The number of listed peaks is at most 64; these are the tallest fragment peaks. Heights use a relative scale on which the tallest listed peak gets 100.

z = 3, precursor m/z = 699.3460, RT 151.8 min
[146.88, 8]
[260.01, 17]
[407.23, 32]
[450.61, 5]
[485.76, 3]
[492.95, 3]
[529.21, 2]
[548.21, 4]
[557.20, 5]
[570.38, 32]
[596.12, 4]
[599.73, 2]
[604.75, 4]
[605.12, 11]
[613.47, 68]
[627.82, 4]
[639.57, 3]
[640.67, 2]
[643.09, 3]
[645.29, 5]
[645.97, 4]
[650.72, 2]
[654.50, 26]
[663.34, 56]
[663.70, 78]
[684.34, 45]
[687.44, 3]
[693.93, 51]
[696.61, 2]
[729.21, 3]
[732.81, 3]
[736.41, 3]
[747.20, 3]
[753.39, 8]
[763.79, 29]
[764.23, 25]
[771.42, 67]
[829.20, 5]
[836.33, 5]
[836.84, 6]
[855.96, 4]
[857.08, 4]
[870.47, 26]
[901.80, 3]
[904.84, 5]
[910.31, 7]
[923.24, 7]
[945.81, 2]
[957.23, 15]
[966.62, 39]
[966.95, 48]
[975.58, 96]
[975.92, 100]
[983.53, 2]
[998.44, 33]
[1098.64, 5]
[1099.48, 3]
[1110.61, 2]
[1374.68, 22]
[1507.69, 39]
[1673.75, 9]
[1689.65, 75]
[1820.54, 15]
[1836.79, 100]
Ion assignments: y2 +LK 260.01, y3 +F 407.23, y4 +Y 570.38, y5 +N 684.34, y6 +S 771.42, y7 +V 870.47, y8 +L 983.53, y9 +D 1098.64, y11^2 +GV 627.82, b10 998.44, b11^2 +D 557.20, b13^2 +LV 663.70, b15^2 +SN 763.79, b16 +Y 1689.65, b17 +F 1836.79, b18^2 +L 975.92, y6-H2O 753.39, b11-H2O^2 548.21, b12-H2O^2 604.75, b13-H2O^2 654.50, b18-H2O^2 966.62, y9 iso1 1099.48
Putative peptide: HIGTSFAQGVDLVSNYFLK
Reliability: confident
Molecular formula: C97H146N24O28 | Theoretical neutral mass: 2095.0738 Da | Error: -27.5 ppm | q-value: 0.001 | Taxon: Desulfobacula toluolica | Order not shown by the fragments: H1-Q8, G9-V10

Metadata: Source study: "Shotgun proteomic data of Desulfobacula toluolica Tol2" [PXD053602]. Source species: Desulfobacula toluolica Tol2. Cell pellets lysed in urea/thiourea buffer, reduced, alkylated, trypsin digested in solution; 1 µg peptides separated by nanoLC (25 cm C18, 240-min gradient) and analysed on an amaZon speed ETD ion trap, positive mode, top-20 MS/MS. Proteins were proteolysed with trypsin. Data were collected on Bruker Daltonics amaZon series. Low-resolution MS/MS; allow 0.5 m/z on fragment masses.